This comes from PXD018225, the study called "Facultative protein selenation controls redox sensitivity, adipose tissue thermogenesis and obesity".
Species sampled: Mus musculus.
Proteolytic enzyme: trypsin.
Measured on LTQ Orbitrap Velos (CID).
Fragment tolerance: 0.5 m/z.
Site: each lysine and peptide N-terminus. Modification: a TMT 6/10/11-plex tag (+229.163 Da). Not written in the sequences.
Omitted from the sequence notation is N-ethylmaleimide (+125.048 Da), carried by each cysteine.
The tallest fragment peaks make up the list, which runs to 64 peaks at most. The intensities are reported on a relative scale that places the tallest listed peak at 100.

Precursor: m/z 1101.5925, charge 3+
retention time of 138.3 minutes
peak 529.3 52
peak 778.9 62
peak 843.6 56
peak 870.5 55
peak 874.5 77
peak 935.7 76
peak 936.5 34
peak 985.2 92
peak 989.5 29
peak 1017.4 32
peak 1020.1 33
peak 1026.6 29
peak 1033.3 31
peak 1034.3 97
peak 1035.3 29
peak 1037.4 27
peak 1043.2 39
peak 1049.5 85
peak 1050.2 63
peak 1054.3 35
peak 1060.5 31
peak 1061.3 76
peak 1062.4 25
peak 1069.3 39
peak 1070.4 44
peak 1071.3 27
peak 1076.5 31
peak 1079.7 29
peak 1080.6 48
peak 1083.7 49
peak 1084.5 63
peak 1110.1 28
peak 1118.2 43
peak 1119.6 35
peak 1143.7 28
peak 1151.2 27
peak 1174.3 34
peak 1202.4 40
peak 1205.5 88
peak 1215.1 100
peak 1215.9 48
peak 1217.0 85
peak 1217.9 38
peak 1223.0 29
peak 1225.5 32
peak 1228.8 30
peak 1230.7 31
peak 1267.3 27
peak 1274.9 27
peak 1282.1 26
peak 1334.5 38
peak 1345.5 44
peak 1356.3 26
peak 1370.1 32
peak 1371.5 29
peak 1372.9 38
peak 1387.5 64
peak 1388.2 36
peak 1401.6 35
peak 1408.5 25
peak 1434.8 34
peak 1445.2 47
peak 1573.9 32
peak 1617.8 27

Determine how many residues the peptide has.
Length: 23 residues.

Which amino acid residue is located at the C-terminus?
Lysine [K].

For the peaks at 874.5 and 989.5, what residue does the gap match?
Between the peaks lies a gap of 115.0, matching aspartate (D), for which the residue mass is 115.0.

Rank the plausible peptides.
1. LADLLDVDKDEALVESEDYFSTK (confidence 0.99)

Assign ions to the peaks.
b3 = 529.3 | b10++ or y16+++ = 778.9 | b11++ = 843.6 | b6 = 870.5 | y5 = 874.5 | b13++ = 935.7 | b14++ = 985.2 | y6 = 989.5 | b15++ = 1049.5 | b8 = 1084.5 | y15++ = 1110.1 | y8 = 1205.5 | b18++ = 1215.1 | y17++ = 1217.0 | y18++ = 1274.9 | y9 = 1334.5 | b20++ = 1370.1 | y20++ = 1388.2 | y21++ = 1445.2 | y12 = 1617.8

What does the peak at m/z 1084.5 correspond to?
The annotation at m/z 1084.5 is b8, which stands for the first 8 residues (LADLLDVD), charge 1+.

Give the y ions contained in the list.
y5, y6, y8, y9, y12, y15, y17, y18, y20 and y21.

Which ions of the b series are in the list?
b3, b6, b8, b11, b13, b14, b15, b18 and b20.